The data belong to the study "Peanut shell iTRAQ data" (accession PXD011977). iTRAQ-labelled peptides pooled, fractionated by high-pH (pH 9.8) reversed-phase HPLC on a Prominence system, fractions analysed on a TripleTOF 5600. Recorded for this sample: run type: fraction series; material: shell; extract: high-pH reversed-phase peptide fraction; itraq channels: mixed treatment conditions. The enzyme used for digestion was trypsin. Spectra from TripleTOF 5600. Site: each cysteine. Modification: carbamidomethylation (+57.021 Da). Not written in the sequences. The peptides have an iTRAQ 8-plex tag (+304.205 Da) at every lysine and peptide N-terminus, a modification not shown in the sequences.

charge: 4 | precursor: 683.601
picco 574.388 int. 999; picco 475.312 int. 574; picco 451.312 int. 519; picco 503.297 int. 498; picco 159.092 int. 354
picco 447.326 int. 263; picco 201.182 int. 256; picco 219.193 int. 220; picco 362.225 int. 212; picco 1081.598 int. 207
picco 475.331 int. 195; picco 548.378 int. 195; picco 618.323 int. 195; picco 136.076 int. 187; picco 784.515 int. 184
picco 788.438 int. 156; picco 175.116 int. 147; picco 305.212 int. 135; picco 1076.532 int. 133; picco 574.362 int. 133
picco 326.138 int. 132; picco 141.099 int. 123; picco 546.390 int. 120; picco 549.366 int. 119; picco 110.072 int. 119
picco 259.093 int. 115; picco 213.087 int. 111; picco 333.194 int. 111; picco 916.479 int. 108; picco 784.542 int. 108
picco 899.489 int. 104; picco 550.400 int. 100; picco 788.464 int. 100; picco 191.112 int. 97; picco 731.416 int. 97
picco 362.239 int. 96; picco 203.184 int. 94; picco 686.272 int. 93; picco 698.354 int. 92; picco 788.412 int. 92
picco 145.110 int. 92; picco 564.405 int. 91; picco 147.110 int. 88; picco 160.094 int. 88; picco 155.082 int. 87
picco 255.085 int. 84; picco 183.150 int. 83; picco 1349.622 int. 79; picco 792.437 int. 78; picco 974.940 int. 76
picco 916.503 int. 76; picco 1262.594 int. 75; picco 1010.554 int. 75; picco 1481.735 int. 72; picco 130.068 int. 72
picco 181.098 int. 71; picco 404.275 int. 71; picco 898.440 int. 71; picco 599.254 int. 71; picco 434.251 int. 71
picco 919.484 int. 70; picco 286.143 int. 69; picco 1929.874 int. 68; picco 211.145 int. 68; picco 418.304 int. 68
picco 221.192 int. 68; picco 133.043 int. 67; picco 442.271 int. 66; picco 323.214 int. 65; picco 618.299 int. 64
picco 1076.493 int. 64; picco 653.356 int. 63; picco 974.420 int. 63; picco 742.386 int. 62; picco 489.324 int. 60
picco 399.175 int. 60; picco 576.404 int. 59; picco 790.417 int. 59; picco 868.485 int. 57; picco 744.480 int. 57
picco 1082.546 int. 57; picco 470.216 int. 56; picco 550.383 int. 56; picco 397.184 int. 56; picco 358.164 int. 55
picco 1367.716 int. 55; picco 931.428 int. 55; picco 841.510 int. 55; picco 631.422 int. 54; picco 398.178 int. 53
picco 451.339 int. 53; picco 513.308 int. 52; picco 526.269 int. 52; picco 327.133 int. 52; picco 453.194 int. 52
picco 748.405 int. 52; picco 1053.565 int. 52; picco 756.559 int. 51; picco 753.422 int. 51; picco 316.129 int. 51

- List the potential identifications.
  GLVPLPGSNNESWCQGLDGLASR (0.99)

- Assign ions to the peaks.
  y1: 175.116
y3: 333.194
y5: 503.297
y6: 618.323
y7: 731.416
y8: 788.438
y9: 916.479
y10: 1076.532
y11: 1262.594
y12: 1349.622
y18^2: 974.420
b1: 362.239
b2: 475.312
b3: 574.388
b5: 784.515
y18-H2O: 1929.874
a2: 447.326
a3: 546.390
immonium C(cam): 133.043
immonium W: 159.092
cleaved tag: 305.212
immonium W 13C: 160.094

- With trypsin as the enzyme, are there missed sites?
  No missed cleavages.

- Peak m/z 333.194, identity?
  The ion y3 accounts for m/z 333.194: the last 3 residues (ASR), charge 1+.

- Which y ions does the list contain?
  y1, y3, y5, y6, y7, y8, y9, y10, y11, y12 and y18.

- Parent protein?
  Fructose-bisphosphate aldolase (Ahy_B09g099913, A0A444XV97), residues 146 to 168; the same sequence is also encoded elsewhere (other genes: 1).